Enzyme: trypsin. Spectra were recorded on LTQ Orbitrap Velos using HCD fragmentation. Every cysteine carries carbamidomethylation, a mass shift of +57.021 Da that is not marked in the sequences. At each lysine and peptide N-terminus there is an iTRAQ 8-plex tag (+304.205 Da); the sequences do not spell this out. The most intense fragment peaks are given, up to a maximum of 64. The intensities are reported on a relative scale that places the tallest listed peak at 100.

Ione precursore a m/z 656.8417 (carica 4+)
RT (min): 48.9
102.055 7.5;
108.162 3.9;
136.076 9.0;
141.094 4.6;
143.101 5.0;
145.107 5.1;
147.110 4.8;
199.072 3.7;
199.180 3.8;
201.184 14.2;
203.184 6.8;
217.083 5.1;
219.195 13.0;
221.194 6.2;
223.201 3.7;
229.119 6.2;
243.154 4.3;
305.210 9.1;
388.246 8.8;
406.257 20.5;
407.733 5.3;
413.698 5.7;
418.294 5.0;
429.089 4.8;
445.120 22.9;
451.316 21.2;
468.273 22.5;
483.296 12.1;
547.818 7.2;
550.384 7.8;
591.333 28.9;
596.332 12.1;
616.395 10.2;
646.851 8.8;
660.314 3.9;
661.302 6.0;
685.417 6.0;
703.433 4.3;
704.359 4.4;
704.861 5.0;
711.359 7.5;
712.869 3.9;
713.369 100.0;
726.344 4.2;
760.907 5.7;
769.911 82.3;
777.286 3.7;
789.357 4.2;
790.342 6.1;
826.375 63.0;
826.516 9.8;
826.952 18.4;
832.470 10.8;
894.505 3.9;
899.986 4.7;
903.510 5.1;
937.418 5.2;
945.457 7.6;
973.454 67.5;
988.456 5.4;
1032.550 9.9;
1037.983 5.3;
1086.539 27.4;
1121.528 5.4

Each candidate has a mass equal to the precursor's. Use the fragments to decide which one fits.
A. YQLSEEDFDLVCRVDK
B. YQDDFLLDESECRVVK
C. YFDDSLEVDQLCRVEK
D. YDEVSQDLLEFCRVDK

Choice B, YQDDFLLDESECRVVK. Matched b and y fragment ions: 3 for A, 16 for B, 3 for C and 2 for D.

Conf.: 99%
Peak annotations: y1 = 451.316, y2 = 550.384, y5(2+) = 483.296, y6(2+) = 547.818, y7(2+) = 591.333, y9(2+) = 713.369, y10(2+) = 769.911, y12(2+) = 899.986, b1 = 468.273, b2 = 596.332, b3 = 711.359, b4 = 826.375, b5 = 973.454, b6 = 1086.539, b13(2+) = 988.456, b14(2+) = 1037.983, y8-18(2+) = 646.851, y9-18(2+) = 704.359, y9-17(2+) = 704.861, y10-18(2+) = 760.907, a5 = 945.457, internal-ES-18 = 199.072, internal-ES = 217.083, internal-LD = 229.119, Imm-E = 102.055, Imm-Y = 136.076, tag ion = 305.210